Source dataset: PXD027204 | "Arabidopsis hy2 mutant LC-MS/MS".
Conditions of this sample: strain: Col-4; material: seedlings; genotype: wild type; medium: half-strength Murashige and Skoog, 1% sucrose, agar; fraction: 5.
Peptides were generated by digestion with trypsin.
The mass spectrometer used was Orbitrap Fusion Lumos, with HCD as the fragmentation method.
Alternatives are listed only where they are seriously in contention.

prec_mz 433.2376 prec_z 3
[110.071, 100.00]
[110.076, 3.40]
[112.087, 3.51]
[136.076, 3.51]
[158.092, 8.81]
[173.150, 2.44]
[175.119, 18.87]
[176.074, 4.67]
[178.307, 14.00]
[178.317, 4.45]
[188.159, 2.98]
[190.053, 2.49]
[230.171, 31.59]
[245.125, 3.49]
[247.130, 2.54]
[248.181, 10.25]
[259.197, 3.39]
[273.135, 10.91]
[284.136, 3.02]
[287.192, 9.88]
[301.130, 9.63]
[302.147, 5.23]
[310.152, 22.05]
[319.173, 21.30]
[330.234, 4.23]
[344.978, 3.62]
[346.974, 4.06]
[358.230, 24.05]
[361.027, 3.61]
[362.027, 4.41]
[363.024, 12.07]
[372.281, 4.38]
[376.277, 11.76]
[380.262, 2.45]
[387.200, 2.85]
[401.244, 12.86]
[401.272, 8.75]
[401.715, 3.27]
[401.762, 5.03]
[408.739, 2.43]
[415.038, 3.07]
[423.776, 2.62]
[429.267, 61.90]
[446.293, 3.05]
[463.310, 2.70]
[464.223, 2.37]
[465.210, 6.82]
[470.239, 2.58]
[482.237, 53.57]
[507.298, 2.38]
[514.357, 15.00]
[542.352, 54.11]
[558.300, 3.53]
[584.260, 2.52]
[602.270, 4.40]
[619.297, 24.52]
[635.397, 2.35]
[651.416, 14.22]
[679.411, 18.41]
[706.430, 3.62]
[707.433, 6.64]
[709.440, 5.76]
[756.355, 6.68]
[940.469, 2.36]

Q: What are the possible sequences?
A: [+229.1629]-QALHHYGSR - confident

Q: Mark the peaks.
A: 175.119 = y1; 319.173 = y3; 482.237 = y4; 619.297 = y5; 310.152 = y5^2; 756.355 = y6; 940.469 = y8; 358.230 = b1; 429.267 = b2; 542.352 = b3; 679.411 = b4; 408.739 = b5^2; 158.092 = y1-NH3; 245.125 = y2-NH3; 302.147 = y3-NH3; 464.223 = y4-H2O; 465.210 = y4-NH3; 602.270 = y5-NH3; 330.234 = a1; 401.272 = a2; 514.357 = a3; 651.416 = a4; 273.135 = int. HY-CO; 301.130 = int. HY; 110.071 = imm H; 112.087 = imm R-NH3; 136.076 = imm Y; 230.171 = tag ion

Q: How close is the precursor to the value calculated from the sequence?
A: The calculated m/z is 433.2369, so the error is +1.5 ppm.

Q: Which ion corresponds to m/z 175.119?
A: That's y1 at m/z 175.119, in other words the last residue (R), charge 1+.